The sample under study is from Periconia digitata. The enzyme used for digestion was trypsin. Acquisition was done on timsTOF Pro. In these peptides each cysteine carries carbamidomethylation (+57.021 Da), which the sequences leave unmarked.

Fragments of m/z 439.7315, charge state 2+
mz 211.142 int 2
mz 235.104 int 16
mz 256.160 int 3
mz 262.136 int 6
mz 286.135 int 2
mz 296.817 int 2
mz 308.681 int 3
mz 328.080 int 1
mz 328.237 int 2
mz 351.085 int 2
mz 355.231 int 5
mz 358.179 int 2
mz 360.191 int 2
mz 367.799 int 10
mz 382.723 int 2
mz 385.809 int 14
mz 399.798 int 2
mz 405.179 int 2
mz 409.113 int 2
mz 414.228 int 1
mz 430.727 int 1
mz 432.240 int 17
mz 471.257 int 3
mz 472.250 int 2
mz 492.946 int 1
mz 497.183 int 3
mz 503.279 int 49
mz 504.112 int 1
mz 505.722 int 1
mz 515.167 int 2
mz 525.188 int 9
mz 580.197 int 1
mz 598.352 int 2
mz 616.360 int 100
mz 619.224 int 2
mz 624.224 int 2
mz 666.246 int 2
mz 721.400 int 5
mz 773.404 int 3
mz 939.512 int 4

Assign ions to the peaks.
y6 at 616.360; y5 at 503.279; y4 at 432.240; a2 at 235.104; y2 at 262.136; internal LAAV at 355.231; internal LAA at 256.160; y6 2+ at 308.681; y6-H2O at 598.352; internal AVD at 286.135; p-H2O 2+ at 430.727; y4-H2O at 414.228

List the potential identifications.
  DFLAAVDK (0.99)